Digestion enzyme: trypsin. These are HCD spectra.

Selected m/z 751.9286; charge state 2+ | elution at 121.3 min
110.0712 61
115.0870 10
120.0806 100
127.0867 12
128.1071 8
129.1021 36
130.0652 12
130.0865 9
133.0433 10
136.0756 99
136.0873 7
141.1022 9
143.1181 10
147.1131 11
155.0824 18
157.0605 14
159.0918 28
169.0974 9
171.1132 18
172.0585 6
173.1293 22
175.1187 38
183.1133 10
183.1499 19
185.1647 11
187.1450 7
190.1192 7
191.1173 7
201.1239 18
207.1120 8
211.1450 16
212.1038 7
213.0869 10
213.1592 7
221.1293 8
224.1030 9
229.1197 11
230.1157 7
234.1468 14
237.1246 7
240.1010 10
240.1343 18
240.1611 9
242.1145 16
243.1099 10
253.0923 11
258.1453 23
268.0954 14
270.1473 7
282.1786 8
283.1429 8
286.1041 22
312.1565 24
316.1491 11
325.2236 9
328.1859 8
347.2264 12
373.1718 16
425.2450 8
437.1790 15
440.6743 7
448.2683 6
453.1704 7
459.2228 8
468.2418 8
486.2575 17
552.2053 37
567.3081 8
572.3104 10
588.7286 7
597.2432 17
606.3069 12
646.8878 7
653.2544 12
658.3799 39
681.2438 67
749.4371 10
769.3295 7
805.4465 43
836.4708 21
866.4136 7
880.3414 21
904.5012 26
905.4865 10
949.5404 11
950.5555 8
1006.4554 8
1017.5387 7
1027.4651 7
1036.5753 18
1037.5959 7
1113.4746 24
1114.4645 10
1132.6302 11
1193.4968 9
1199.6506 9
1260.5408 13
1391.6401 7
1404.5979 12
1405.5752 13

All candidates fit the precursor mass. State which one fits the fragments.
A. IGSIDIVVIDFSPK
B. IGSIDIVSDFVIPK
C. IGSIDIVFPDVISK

The answer is C, IGSIDIVFPDVISK. Compare the matched b and y ions: 7 for A, 7 for B and 9 for C.

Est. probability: 0.99
Annotation:
F immonium: 120.08
y1-H2O+: 129.10
y1-NH3+: 130.09
a2+: 143.12
y1+: 147.11
b2+: 171.11
y2+: 234.15
b3-H2O+: 240.13
b3+: 258.15
internal PDV: 312.16
internal SID: 316.15
internal DIV: 328.19
y3+: 347.23
internal GSID: 373.17
internal VFPD: 459.22
b5-H2O+: 468.24
b5+: 486.26
y6+: 658.38
y7+: 805.45
y10+: 1132.63